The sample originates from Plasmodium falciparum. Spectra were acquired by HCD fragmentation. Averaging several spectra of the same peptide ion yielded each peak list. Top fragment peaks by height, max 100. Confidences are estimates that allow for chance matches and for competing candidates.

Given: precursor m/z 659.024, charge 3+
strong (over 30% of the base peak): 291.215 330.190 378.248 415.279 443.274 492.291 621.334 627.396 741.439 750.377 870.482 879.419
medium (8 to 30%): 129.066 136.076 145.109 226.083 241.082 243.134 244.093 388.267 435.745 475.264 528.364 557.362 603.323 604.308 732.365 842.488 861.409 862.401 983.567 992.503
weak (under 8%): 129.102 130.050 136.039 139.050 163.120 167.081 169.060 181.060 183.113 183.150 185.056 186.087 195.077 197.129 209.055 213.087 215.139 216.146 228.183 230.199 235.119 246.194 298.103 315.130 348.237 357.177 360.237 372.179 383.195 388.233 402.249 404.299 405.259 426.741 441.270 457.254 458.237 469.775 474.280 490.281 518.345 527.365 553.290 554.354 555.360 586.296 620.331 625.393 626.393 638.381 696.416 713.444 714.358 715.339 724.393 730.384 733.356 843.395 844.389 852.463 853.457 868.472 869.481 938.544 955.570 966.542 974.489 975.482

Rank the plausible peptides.
[iTRAQ4plex]-ANLLANEIIEEENSK[iTRAQ4plex] (prob. 99%)

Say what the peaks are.
145.109 is whole tag, 186.087 is int AN, 215.139 is int EI-CO, 216.146 is b1, 226.083 is int NE-H2O, 243.134 is int EI, 244.093 is int NE, 291.215 is y1, 315.130 is int ANE, 330.190 is b2, 357.177 is int NEI, 360.237 is y2-H2O, 372.179 is int IEE, 378.248 is y2, 415.279 is a3, 443.274 is b3, 474.280 is y3-H2O, 475.264 is y3-NH3, 492.291 is y3, 603.323 is y4-H2O, 604.308 is y4-NH3, 621.334 is y4, 627.396 is b5, 713.444 is a6, 732.365 is y5-H2O, 733.356 is y5-NH3, 741.439 is b6, 750.377 is y5, 842.488 is a7, 852.463 is b7-H2O, 853.457 is b7-NH3, 861.409 is y6-H2O, 862.401 is y6-H2O+i, 870.482 is b7, 879.419 is y6, 955.570 is a8, 966.542 is b8-NH3, 974.489 is y7-H2O, 975.482 is y7-NH3, 983.567 is b8, 992.503 is y7